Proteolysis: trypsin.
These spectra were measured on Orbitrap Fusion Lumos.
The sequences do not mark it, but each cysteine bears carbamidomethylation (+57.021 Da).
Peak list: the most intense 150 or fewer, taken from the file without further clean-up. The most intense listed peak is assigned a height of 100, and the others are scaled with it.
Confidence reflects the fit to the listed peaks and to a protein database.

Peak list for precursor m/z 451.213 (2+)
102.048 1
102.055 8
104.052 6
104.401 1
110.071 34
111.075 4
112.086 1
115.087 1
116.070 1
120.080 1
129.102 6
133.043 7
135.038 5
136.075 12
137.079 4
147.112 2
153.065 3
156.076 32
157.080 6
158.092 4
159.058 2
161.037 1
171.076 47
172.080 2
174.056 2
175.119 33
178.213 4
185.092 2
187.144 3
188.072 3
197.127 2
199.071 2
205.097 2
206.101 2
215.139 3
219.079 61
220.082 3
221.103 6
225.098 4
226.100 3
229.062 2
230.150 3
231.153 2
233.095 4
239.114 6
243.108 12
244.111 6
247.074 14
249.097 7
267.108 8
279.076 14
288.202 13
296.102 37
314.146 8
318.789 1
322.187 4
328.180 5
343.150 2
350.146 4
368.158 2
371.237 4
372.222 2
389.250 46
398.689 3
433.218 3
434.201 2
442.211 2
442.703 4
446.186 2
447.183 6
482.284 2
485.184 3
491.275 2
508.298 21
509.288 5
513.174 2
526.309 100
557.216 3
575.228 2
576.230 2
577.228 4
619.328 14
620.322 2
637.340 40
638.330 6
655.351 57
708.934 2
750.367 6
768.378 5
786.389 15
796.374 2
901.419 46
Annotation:
y1 +R: 175.119
y2 +L: 288.202
y3 +T: 389.250
y4 +H: 526.309
y5 +E: 655.351
y5++: 328.180
y6 +M: 786.389
b2 +DM: 247.074
b4 +EH: 513.174
y1-NH3: 158.092
y3-H2O: 371.237
y3-NH3: 372.222
y4-H2O: 508.298
y5-H2O: 637.340
y5-NH3: 638.330
y6-H2O: 768.378
b2-H2O: 229.062
a2: 219.079
a4: 485.184
prec-H2O++: 442.211
prec-NH3++: 442.703
prec: 901.419
int. TL-CO: 187.144
int. TL-H2O: 197.127
int. TL: 215.139
int. HT-H2O: 221.103
int. HT: 239.114
int. EH-H2O: 249.097
int. EH: 267.108
int. EHT-H2O: 350.146
int. EHT: 368.158
imm. E: 102.055
imm. M: 104.052
imm. H: 110.071
imm. R-NH3: 112.086
imm. H 13C: 111.075
a2 13C: 220.082
Interpretation: DMEHTLR (near certain, 99%)
Molecular formula: C36H60N12O13S
Calculated monoisotopic mass: 900.4124 Da
Bonds covered: 6 of 6
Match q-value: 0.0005
Neutral mass: 900.411 Da
Residues whose order the peaks leave open: none